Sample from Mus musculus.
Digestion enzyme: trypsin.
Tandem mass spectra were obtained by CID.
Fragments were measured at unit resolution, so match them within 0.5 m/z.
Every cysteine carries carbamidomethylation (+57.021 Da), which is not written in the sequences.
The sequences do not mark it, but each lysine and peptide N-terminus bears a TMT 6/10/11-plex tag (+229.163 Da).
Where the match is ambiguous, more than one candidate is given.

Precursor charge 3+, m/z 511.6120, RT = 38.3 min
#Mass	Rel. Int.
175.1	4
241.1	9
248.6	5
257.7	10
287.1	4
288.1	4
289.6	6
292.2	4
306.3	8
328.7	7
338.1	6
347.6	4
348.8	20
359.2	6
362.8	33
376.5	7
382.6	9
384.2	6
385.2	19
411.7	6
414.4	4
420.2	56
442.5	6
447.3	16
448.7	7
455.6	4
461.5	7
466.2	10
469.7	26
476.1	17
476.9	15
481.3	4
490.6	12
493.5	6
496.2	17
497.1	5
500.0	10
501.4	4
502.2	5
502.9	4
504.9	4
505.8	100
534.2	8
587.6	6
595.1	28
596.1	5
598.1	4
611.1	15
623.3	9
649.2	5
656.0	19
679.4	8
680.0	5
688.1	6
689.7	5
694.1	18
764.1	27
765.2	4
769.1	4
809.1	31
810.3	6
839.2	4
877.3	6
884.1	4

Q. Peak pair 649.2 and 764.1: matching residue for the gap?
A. The spacing of 114.9 matches aspartate (D), whose residue mass is 115.0.

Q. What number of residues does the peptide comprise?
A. Peptide length = 12 residues.

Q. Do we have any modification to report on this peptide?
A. None to report.

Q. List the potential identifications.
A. GPPPADLCHALR [0.99]

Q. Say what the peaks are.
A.
ion	m/z
y1	175.1
b3 2+	241.1
b1	287.1
b6 2+	382.6
b2	384.2
y6 2+	385.2
y7 2+	442.5
y4	496.2
y4 13C	497.1
p-H2O 3+	505.8
b9 2+	587.6
b10 2+	623.3
b5	649.2
y5	656.0
b6	764.1
b6 13C	765.2
y6	769.1
b7	877.3
y7	884.1

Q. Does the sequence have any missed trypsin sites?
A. None present.